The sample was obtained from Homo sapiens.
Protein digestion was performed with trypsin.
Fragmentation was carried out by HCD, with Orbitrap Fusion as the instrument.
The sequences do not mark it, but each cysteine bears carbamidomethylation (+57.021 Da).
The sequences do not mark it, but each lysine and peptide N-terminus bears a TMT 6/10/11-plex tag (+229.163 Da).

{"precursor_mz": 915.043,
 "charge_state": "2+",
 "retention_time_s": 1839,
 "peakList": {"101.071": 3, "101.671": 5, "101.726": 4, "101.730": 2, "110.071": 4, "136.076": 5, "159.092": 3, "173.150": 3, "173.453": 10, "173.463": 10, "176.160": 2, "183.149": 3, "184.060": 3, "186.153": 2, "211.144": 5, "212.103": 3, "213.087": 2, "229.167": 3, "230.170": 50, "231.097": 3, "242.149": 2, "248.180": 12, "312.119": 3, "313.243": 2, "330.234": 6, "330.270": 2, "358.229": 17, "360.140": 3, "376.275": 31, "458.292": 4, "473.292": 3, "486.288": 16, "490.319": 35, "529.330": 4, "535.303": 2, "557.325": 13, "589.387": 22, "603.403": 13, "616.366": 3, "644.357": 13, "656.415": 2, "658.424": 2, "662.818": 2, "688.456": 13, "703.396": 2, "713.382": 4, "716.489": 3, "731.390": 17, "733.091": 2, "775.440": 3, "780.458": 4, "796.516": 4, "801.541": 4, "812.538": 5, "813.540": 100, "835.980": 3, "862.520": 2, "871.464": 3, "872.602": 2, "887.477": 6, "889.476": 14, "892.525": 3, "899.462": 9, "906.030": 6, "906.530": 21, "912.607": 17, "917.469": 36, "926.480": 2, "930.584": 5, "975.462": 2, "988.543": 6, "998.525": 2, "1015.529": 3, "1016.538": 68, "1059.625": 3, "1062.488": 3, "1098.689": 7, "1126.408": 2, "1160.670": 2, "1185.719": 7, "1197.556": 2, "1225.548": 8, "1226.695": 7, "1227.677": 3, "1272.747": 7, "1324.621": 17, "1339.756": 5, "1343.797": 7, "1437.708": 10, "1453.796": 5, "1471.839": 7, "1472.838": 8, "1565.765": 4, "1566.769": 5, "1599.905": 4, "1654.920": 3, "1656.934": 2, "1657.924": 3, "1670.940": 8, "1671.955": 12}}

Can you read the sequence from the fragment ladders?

Taking the precursor at m/z 915.043 with its charge of 2+, we get a neutral mass of 1828.071 Da.

The y series is read from the C-terminus and starts from water plus a proton (19.018):
y1 376.275: +357.257 = K(+229.16)
y2 490.319: +114.044 = N
y3 603.403: +113.084 = L/I
y4 716.489: +113.086 = L/I
y5 813.540: +97.051 = P
y6 912.607: +99.067 = V
y7 1098.689: +186.082 = W
y8 1185.719: +87.030 = S
y9 1272.747: +87.028 = S
y10 1343.797: +71.050 = A
y11 1471.839: +128.042 = Q
The gap from the last y ion to the whole peptide (MH+) is 357.24, which corresponds to Q with the terminal +229.16

With a proton (1.007) as the starting point, the b ladder from the N-terminus reads:
b1 358.229: +357.222 = Q with the terminal +229.16
b2 486.288: +128.059 = Q
b3 557.325: +71.037 = A
b4 644.357: +87.032 = S
b5 731.390: +87.033 = S
b6 917.469: +186.079 = W
b7 1016.538: +99.069 = V
b(n) 1339.756: +323.218 = a gap that this step does not resolve
b(n) 1453.796: +114.040 = N
Interval from the last b ion to the full peptide (MH+ less H2O): 357.27 = K(+229.16)

The matching peptide is QQASSWVPLLNK; 1828.061 Da is its calculated mass. The masses do not tell L from I, so that choice is not read from the ladders.

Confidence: 99%
Fragment annotation: immonium Q at 101.071, immonium W at 159.092, PL-CO internal at 183.149, PL internal at 211.144, whole tag at 230.170, a1 at 330.234, b1 at 358.229, y1 at 376.275, a2 at 458.292, y2-NH3 at 473.292, b2 at 486.288, y2 at 490.319, a3 at 529.330, b3 at 557.325, y3 at 603.403, a4 at 616.366, b4 at 644.357, a5 at 703.396, b5-H2O at 713.382, y4 at 716.489, b5 at 731.390, y5-NH3 at 796.516, y5 at 813.540, a6 at 889.476, b6-H2O at 899.462, precursor-H2O 2+ at 906.030, precursor-NH3 2+ at 906.530, y6 at 912.607, b6 at 917.469, a7 at 988.543, b7-H2O at 998.525, b7 at 1016.538, y7 at 1098.689, y8 at 1185.719, y9 at 1272.747, b10 at 1339.756, y10 at 1343.797, b11 at 1453.796, y11 at 1471.839, y11 isotope at 1472.838